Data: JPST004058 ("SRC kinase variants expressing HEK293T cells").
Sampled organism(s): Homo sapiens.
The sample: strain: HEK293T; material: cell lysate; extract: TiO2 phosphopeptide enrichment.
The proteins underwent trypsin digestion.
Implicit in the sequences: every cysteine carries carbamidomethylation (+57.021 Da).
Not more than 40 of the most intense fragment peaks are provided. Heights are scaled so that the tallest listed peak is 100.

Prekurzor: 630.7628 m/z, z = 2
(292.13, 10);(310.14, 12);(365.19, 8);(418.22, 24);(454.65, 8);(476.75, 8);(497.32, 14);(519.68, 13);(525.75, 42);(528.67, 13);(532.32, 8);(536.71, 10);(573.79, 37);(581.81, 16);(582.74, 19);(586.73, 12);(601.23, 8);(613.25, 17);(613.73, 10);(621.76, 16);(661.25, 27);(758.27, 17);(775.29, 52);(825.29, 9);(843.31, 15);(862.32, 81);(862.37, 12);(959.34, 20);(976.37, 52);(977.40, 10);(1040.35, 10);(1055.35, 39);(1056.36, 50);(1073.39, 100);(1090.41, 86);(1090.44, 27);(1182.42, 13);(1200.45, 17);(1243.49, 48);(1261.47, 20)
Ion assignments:
m/z 418.22: y3 +GWR
m/z 661.25: y4 +Y(+79.97)
m/z 775.29: y5 +N
m/z 862.32: y6 +S
m/z 976.37: y7 +N
m/z 1090.41: y8 +N
m/z 843.31: b7
m/z 758.27: y5-17
m/z 959.34: y7-17
m/z 1073.39: y8-17
m/z 536.71: y8-18^2
m/z 586.73: y9-17^2
m/z 825.29: b7-18
m/z 621.76: parent-18^2
Putative peptide: AVNNSNY(+79.97)GWR
Assignment confidence: 99%
Molecular formula: C51H74N17O19P
Theoretical neutral mass: 1259.5085 Da
Explained intensity: 52%
Bonds covered: 6 of 9
Protein's organism: Homo sapiens
Observed mass: 1259.511 Da